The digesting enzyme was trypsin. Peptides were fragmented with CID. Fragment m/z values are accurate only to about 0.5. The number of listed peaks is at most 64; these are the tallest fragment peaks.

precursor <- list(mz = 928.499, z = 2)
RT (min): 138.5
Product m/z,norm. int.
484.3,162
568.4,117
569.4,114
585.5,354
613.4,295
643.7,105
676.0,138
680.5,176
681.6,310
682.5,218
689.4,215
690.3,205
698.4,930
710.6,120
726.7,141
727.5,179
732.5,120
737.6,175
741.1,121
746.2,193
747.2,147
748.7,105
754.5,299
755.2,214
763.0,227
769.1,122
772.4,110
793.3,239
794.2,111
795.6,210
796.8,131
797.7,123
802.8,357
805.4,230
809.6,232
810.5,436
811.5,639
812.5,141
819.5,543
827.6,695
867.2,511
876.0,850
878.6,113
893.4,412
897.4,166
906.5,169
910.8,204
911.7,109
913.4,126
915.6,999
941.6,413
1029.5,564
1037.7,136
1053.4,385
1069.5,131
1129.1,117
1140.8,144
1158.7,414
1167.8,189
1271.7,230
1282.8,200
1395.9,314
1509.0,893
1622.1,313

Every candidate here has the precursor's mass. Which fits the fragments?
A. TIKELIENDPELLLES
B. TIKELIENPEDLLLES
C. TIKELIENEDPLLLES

Answer B: TIKELIENPEDLLLES. b and y ions matched to peaks: 15 for A, 17 for B and 15 for C.

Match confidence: near certain
Ion assignments: y8 = 915.6 | b6 = 698.4 | b13 = 1509.0 | b15^2 = 876.0 | b7 = 827.6 | b14^2 = 811.5 | y9 = 1029.5 | b7-NH3 = 810.5 | y10 = 1158.7 | b8 = 941.6 | b5 = 585.5 | b12 = 1395.9 | b14 = 1622.1 | b6-NH3 = 681.6 | b7-H2O = 809.6 | y11 = 1271.7 | y6 = 689.4 | b13^2 = 755.2 | b11 = 1282.8 | b10 = 1167.8 | b6-H2O = 680.5 | b5-NH3 = 568.4